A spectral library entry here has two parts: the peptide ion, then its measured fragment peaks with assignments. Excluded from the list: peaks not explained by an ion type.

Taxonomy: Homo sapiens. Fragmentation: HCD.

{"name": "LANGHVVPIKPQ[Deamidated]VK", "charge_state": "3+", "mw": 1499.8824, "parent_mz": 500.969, "mz_values": [110.0717, 129.1026, 130.0866, 147.1131, 157.1339, 183.1493, 185.1287, 211.1442, 227.1027, 228.1710, 246.1815, 294.1569, 309.1311, 326.1730, 339.2418, 355.1985, 393.2267, 405.7579, 408.1989, 454.2671, 472.2787, 493.2516, 564.3281, 565.3325, 592.3193, 600.3734, 658.8895, 664.4042, 691.3901, 694.4053, 713.4568, 810.5107, 901.5287, 909.5797, 1008.6527], "intensity_values": [174, 846, 241, 366, 789, 106, 470, 53, 209, 150, 999, 106, 197, 91, 73, 151, 54, 171, 289, 141, 707, 221, 87, 351, 350, 240, 281, 251, 651, 137, 91, 936, 195, 289, 121], "label": ["immonium H", "y1-H2O", "y1-NH3", "y1", "a2", "PI-CO internal", "b2", "PI internal", "PQ[Deamidated] internal", "y2-H2O", "y2", "GHV internal", "NGH internal", "PQ[Deamidated]V internal", "PIK internal", "KPQ[Deamidated] internal", "GHVV internal", "y7++", "NGHV internal", "y4-H2O", "y4", "b5", "a6", "PIKPQ[Deamidated] internal", "b6", "y5", "y12++", "PIKPQ[Deamidated]V internal", "b7", "y13++", "y6", "y7", "b9", "y8", "y9"]}
P(correct): 99%

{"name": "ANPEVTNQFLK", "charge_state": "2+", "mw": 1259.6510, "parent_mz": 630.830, "mz_values": [120.0805, 129.1017, 130.0859, 147.1122, 169.0598, 186.0865, 199.1069, 216.0972, 227.1015, 243.1084, 260.1958, 266.1119, 326.1696, 344.1541, 390.1774, 395.1539, 407.2625, 427.2164, 443.2250, 491.2217, 503.2581, 517.3091, 518.2971, 529.2867, 535.3209, 538.2905, 541.2630, 649.3636, 669.3172, 733.3878, 750.4114, 831.4650, 832.4490, 849.4790, 960.5139, 978.5204, 1075.5723], "intensity_values": [116, 98, 104, 180, 172, 222, 580, 14, 999, 65, 88, 65, 241, 64, 58, 104, 137, 37, 31, 71, 15, 35, 39, 94, 51, 655, 18, 195, 99, 35, 645, 18, 31, 794, 74, 310, 220], "label": ["immonium F", "y1-H2O", "y1-NH3", "y1", "b2-NH3", "b2", "PE-CO internal", "TN internal", "PE internal", "NQ internal", "y2", "b3-NH3", "PEV internal", "TNQ internal", "NQF internal", "b4-NH3", "y3", "PEVT internal", "VTNQ internal", "TNQF internal", "NQFL internal", "y4-H2O", "y4-NH3", "y9-H2O++", "y4", "y9++", "PEVTN internal", "y5", "PEVTNQ internal", "y6-NH3", "y6", "y7-H2O", "y7-NH3", "y7", "y8-H2O", "y8", "y9"]}
P(correct): 99%

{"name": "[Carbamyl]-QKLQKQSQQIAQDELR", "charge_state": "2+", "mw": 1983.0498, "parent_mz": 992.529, "mz_values": [175.1201, 288.2044, 399.2330, 417.2476, 428.2122, 532.2763, 541.3037, 669.3967, 722.3871, 731.3742, 797.4559, 844.4440, 972.5125, 983.5316, 984.0155, 1100.5837, 1187.6064, 1315.6488, 1443.7460], "intensity_values": [103, 150, 100, 381, 132, 170, 115, 137, 129, 496, 194, 164, 194, 195, 823, 166, 999, 679, 358], "label": ["y1", "y2", "y3-H2O", "y3", "IAQD internal", "y4", "b4", "b5", "y12++", "y6", "b6", "y7", "y8", "prec-H2O++", "prec-NH3++", "y9", "y10", "y11", "y12"]}
P(correct): 90%